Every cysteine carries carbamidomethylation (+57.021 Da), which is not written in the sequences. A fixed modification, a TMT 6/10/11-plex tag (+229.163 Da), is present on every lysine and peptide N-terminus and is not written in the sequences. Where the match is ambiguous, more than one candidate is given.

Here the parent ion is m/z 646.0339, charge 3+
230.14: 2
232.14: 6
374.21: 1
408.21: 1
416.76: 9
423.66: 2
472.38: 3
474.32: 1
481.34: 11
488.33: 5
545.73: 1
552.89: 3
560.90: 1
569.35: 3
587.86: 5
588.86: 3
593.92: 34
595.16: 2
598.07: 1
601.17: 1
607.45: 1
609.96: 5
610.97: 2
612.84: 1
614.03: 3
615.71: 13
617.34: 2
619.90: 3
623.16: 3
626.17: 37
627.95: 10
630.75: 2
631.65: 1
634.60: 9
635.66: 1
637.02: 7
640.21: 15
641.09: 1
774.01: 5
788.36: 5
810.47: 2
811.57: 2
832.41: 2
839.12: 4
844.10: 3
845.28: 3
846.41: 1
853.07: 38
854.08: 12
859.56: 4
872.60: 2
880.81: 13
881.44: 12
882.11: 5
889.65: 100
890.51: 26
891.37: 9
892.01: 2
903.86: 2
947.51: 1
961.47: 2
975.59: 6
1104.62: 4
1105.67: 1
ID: CKVEENKEGR
Conf.: 99%
Modifications: only the fixed ones
Monoisotopic mass: 1935.0816 Da
Mass error: -0.9 ppm
Bonds covered: 7 of 9
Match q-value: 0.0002
Stretches of unproven order: K2-E4
Fragment assignments: y2 232.14, y5^2+ 416.76, y6-18^2+ 472.38, y6^2+ 481.34, b4^2+ 488.33, b5^2+ 552.89, b6^2+ 609.96, precursor-18^3+ 640.21, y9^2+ 774.01, b7^2+ 788.36, y5 832.41, b8-18^2+ 844.10, b8^2+ 853.07, b9^2+ 881.44, b4 975.59, b5 1104.62, b5 iso1 1105.67

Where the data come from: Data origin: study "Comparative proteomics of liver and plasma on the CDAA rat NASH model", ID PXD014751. Derived from Rattus norvegicus. Recorded for this sample: strain: Han Wistar (RjHan:WI); time: 12 weeks on diet; diet: CDAA and CSAA animals mixed in one TMT plex. Proteins were digested with trypsin. Tandem mass spectra were obtained on Orbitrap Fusion Lumos by means of CID fragmentation. Low-resolution MS/MS; allow 0.5 m/z on fragment masses.